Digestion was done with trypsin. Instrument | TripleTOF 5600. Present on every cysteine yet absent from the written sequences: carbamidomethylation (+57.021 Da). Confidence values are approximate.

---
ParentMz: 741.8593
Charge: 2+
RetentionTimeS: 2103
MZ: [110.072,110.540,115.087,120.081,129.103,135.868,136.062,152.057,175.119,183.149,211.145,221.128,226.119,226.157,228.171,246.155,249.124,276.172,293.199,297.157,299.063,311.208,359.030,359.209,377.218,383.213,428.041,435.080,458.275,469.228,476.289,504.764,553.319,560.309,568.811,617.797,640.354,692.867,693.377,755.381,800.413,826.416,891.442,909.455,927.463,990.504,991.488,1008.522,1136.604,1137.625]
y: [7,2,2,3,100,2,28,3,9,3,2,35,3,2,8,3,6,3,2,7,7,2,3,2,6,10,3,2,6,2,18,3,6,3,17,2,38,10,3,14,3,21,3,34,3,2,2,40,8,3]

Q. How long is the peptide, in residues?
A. Length: 13 residues.

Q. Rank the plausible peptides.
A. TFKVT[+79.9663]ADSGIHAR
Estimated probability: 99%
Also possible: -

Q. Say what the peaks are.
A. 175.119 y1+ +R | 246.155 y2+ +A | 383.213 y3+ +H | 553.319 y5+ +GI | 640.354 y6+ +S | 755.381 y7+ +D | 826.416 y8+ +A | 617.797 y11++ +KVT[+79.9663] | 249.124 b2+ +TF | 377.218 b3+ +K | 476.289 b4+ +V | 909.455 y9-H3PO4+ | 1008.522 y10-H3PO4+ | 504.764 y10-H3PO4++ | 1136.604 y11-H3PO4+ | 568.811 y11-H3PO4++ | 359.209 b3-H2O+ | 458.275 b4-H2O+ | 221.128 a2+ | 692.867 precursor-H3PO4++ | 228.171 int KV | 276.172 int FK | 110.072 imm. H | 120.081 imm. F

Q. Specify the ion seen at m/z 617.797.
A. The ion at m/z 617.797 is y11++, corresponding to the last 11 residues (KVTADSGIHAR), charge 2+.

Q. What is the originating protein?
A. Phosphocarrier protein HPr (ptsH, P08877), residues 5 to 17.

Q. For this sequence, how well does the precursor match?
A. Calculated m/z: 741.8587; error: +0.8 ppm.